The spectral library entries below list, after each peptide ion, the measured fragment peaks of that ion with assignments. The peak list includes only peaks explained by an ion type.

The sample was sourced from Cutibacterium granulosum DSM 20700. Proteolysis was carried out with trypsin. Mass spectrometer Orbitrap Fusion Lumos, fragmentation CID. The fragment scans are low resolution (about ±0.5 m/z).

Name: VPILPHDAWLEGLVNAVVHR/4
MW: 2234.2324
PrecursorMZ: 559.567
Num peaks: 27
312.23 19 y2
329.22 14 b6^2
348.34 29 y6^2
397.96 18 y7^2
411.24 58 y3
412.24 12 y3 M+1
422.42 20 b8^2
482.91 21 y9^2 or y13-18^3
510.35 46 y4
511.26 20 y4 M+1
515.46 28 b9^2
547.36 38 y10^2
581.36 29 y5
604.08 26 y11^2
605.29 71 y16^3
665.04 40 b12^2
680.77 77 y18^3
695.29 88 y6
696.36 14 y6 M+1
696.97 28 y12^2
713.09 100 y19^3
721.68 30 b13^2
732.39 12 y13^2
776.47 13 y7-18
790.17 24 y14^2
907.52 43 y8
908.53 13 y8 M+1
Match confidence: 99%

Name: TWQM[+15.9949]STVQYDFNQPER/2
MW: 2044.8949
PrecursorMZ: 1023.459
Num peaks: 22
401.22 43 y3
529.27 36 y4
643.34 27 y5
733.40 83 b6-18
790.45 36 y6
822.47 38 a7
832.48 51 b7-18
850.45 28 b7
905.52 37 y7
1014.20 55 prec-18^2
1068.56 50 y8
1141.57 26 b9
1142.52 16 b9 M+1
1196.60 100 y9
1197.65 32 y9 M+1
1256.53 15 b10
1295.73 38 y10
1296.74 16 y10 M+1
1396.62 13 y11
1483.80 13 y12
1645.73 37 b13
1646.83 21 b13 M+1
Match confidence: 99%

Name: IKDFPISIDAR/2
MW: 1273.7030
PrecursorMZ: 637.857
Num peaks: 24
242.19 15 b2
246.16 54 y2
357.20 18 b3
361.25 15 y3
474.31 17 y4
487.28 27 b4-17
504.23 40 b4
561.29 22 y5
581.35 16 y10^2
601.34 15 b5
628.60 48 prec-18^2
674.44 27 y6
714.41 12 b6
771.50 100 y7
772.48 31 y7 M+1
801.46 16 b7
901.54 12 y8-17
918.51 34 y8
919.59 19 y8 M+1
1029.62 85 b9
1030.63 37 b9 M+1
1033.64 73 y9
1034.64 41 y9 M+1
1100.74 11 b10
Match confidence: 99%

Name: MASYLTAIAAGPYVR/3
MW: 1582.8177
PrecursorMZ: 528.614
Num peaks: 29
267.79 5 y4^2
296.26 3 y5^2
367.32 6 y7^2
423.78 3 y8^2
426.38 13 b8^2
459.46 2 y9^2
461.89 44 b9^2
497.43 58 b10^2
516.90 4 b11-18^2
534.35 42 y4
535.30 10 y4 M+1
591.37 100 y5
592.36 27 y5 M+1
662.41 49 y6
663.43 13 y6 M+1
667.35 2 b6
720.42 3 b7-18
733.43 17 y7
734.46 6 y7 M+1
738.42 11 b7
739.36 3 b7 M+1
833.54 3 b8-18
846.59 2 y8
851.45 8 b8
852.47 3 b8 M+1
922.54 9 b9
923.48 6 b9 M+1
993.57 2 b10
1050.58 1 b11
Match confidence: 99%